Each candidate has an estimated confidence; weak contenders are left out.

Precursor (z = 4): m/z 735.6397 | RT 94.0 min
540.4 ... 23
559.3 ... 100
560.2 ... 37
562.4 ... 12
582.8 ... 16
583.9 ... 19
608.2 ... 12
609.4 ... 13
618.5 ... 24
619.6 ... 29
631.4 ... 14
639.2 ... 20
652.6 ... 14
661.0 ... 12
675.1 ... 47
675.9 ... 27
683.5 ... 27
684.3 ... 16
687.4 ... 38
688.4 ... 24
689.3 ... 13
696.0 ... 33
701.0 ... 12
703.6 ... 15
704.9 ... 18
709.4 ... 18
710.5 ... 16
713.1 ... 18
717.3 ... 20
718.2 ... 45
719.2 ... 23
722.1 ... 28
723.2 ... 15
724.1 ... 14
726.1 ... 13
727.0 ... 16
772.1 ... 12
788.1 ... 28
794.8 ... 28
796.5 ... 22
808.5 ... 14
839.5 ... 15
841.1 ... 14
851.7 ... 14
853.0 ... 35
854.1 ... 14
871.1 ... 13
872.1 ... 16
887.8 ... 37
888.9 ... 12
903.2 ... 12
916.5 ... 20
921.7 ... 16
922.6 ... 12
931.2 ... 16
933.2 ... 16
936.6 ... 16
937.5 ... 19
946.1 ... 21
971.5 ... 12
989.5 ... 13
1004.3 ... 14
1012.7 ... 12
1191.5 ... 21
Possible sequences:
#1 EHLLMALAGIDALLIQASYTQQPAESR, probability 99%
Intensity explained: 35% | Cleavages seen: 11 of 26 | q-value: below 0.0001 | From protein: Basement membrane-specific heparan sulfate proteoglycan core protein (Hspg2, Q05793) | Organism: Mus musculus
Fragment matches: {"559.3": "y5", "687.4": "y6", "916.5": "y8", "796.5": "y14^2+", "853.0": "y15^2+", "946.1": "y17^2+", "808.5": "b7", "936.6": "b9", "618.5": "b12^2+", "675.1": "b13^2+", "788.1": "b15^2+", "887.8": "b17^2+", "931.2": "b18^2+", "1012.7": "b19^2+", "560.2": "y5 M+1"}

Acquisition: The sample derives from Mus musculus. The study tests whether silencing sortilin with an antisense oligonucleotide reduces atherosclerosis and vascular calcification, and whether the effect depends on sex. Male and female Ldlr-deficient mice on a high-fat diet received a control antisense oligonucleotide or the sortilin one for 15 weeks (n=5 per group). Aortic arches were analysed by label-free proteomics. Conditions of this sample: material: aortic arch; genotype: Ldlr knockout; medium: high-fat diet; time: 15 weeks of treatment; treatment: control antisense oligonucleotide (ASO-CT). The protease here was trypsin. How were the spectra acquired? On Orbitrap Fusion Lumos, using CID. Fragment tolerance: 0.5 m/z.